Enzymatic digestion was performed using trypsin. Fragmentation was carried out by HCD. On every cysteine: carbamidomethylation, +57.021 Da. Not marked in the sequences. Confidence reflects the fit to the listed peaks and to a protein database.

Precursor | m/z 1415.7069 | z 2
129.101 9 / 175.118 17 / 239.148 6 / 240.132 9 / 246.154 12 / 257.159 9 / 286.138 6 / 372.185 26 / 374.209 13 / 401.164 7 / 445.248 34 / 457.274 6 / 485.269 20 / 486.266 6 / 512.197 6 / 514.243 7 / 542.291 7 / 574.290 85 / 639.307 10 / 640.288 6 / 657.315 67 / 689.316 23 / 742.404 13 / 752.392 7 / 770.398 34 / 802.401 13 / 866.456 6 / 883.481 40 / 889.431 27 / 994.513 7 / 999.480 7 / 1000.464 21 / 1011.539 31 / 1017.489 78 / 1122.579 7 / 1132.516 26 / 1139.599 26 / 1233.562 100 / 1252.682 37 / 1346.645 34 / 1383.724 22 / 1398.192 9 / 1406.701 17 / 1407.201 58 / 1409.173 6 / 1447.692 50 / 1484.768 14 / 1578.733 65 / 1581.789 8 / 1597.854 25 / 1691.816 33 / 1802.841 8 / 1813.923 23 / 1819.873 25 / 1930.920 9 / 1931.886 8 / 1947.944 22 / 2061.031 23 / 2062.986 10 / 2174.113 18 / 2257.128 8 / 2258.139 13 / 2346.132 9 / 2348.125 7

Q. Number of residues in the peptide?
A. Residue count: 25.

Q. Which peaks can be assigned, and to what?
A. 1233.562 is y11+, 574.290 is y5+, 1017.489 is y9+, 657.315 is b6+, 1578.733 is y14+, 1407.201 is precursor-NH3++, 1447.692 is y13+, 883.481 is b8+, 1252.682 is b11+, 770.398 is b7+, 1346.645 is y12+, 445.248 is y4+, 1691.816 is y15+, 1011.539 is b9+, 889.431 is y8+, 1132.516 is y10+, 1139.599 is b10+, 372.185 is b3+, 1597.854 is b14+, 1819.873 is y16+, 689.316 is y6+, 1813.923 is b16+, 2061.031 is y18+, 1947.944 is y17+, 1383.724 is b12+, 1000.464 is y9-NH3+, 485.269 is b4+, 2174.113 is y19+, 175.118 is y1+, 1406.701 is precursor-H2O++, 1484.768 is b13+, 374.209 is y3+, 742.404 is a7+, 2258.139 is b20+ M+1, 802.401 is y7+, 246.154 is y2+, 639.307 is b6-H2O+, 257.159 is b2+, 2346.132 is y21+, 1930.920 is y17-NH3+, 240.132 is b2-NH3+, 2257.128 is b20+, 1802.841 is y16-NH3+, 1122.579 is b10-NH3+, 542.291 is b5+, 752.392 is b7-H2O+, 999.480 is y9-H2O+, 401.164 is internal DIGD, 994.513 is b9-NH3+, 239.148 is b2-H2O+, 640.288 is b6-NH3+, 286.138 is internal DIG, 866.456 is b8-NH3+, 457.274 is a4+

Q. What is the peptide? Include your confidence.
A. KQDIGDILQQIMTITDQSLDEAQAR
Match confidence: 99%
Other possibilities: none close

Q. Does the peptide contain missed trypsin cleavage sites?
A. 1 in total, after K1.

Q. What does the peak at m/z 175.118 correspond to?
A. The signal at m/z 175.118 corresponds to y1+, namely the last residue (R), charge 1+.